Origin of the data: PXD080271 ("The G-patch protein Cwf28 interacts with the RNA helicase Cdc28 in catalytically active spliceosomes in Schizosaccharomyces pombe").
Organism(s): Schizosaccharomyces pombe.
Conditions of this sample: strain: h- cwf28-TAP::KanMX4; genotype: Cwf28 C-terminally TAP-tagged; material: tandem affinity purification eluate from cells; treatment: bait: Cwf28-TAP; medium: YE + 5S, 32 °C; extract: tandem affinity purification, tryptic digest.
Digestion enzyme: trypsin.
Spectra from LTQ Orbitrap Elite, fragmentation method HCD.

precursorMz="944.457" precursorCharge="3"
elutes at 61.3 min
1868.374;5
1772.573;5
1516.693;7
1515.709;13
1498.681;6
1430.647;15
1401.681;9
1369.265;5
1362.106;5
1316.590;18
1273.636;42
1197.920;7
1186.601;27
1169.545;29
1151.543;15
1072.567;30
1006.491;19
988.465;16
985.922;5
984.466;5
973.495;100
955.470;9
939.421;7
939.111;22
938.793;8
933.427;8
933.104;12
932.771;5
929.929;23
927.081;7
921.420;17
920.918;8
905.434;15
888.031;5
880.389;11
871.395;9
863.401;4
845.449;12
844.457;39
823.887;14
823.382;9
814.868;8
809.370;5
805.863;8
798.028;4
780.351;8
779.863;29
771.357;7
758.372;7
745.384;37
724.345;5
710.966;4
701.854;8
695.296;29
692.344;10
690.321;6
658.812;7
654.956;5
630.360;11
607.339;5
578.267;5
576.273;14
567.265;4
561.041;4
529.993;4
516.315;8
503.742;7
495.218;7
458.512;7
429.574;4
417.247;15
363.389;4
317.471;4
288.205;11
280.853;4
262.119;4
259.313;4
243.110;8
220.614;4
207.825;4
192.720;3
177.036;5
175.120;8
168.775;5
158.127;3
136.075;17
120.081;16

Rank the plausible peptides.
EDLHAEPLTYFNQSNVEVDNVELR - near certain, 99%

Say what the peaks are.
175.12 [y1], 288.21 [y2], 417.25 [y3], 516.32 [y4], 630.36 [y5], 745.38 [y6], 844.46 [y7], 973.50 [y8], 1072.57 [y9], 1186.60 [y10], 1273.64 [y11], 1401.68 [y12], 758.37 [y13^2+], 495.22 [b4], 695.30 [b6], 905.43 [b8], 1006.49 [b9], 503.74 [b9^2+], 1169.55 [b10], 1316.59 [b11], 658.81 [b11^2+], 1430.65 [b12], 779.86 [b13^2+], 823.38 [b14^2+], 880.39 [b15^2+], 929.93 [b16^2+], 955.47 [y8-18], 692.34 [y12-18^2+], 988.47 [b9-18], 1151.54 [b10-18], 576.27 [b10-18^2+], 771.36 [b13-17^2+], 814.87 [b14-17^2+], 871.40 [b15-18^2+], 920.92 [b16-18^2+], 921.42 [b16-17^2+], 938.79 [precursor-17^3+], 243.11 [internal-NQ], 262.12 [internal-FN], 120.08 [imm F], 136.08 [imm Y], 823.89 [b14^2+ M+1]

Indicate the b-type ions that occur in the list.
b4, b6, b8, b9, b10, b11, b12, b13, b14, b15 and b16.